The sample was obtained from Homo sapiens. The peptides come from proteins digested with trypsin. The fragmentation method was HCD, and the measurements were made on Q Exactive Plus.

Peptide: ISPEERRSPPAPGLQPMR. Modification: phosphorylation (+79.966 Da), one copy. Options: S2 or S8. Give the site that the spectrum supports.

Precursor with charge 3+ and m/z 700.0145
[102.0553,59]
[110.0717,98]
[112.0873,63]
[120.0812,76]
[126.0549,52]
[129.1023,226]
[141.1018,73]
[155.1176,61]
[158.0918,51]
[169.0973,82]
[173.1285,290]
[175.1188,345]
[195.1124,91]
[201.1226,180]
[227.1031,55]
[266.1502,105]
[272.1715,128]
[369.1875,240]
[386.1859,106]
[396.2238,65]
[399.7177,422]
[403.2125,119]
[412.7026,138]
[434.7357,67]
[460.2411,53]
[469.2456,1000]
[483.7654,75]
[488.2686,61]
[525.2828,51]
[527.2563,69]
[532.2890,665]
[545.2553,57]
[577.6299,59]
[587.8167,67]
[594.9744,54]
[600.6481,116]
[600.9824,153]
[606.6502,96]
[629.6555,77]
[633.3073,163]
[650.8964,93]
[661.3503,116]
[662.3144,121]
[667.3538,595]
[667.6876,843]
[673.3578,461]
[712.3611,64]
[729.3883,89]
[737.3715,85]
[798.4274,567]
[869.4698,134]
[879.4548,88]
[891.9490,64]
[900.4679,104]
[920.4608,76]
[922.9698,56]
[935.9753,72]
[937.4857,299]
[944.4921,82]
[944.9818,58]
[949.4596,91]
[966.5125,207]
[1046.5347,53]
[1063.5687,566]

Placement on S8 fits b2 at 201.1226, b7++ at 434.7357 and y16++ at 949.4596; placement on S2 does not. S8 is the modified position, so the peptide reads ISPEERRS(ph)PPAPGLQPMR.

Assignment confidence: 99%
Peak identities: 175.1188: y1, 403.2125: y3, 798.4274: y7, 399.7177: y7++, 869.4698: y8, 966.5125: y9, 483.7654: y9++, 1063.5687: y10, 532.2890: y10++, 949.4596: y16++, 633.3073: y16+++, 662.3144: y17+++, 201.1226: b2, 712.3611: b6, 434.7357: b7++, 158.0918: y1-NH3, 386.1859: y3-NH3, 1046.5347: y10-NH3, 900.4679: y16-H3PO4++, 937.4857: b8-H3PO4, 469.2456: b8-H3PO4++, 173.1285: a2, 667.3538: parent-H3PO4+++, 141.1018: int. PA-CO, 169.0973: int. PA, 195.1124: int. PP, 227.1031: int. PE, 266.1502: int. PPA, 396.2238: int. PGLQ, 102.0553: immonium E, 112.0873: immonium R-NH3, 667.6876: parent-H3PO4+++ iso1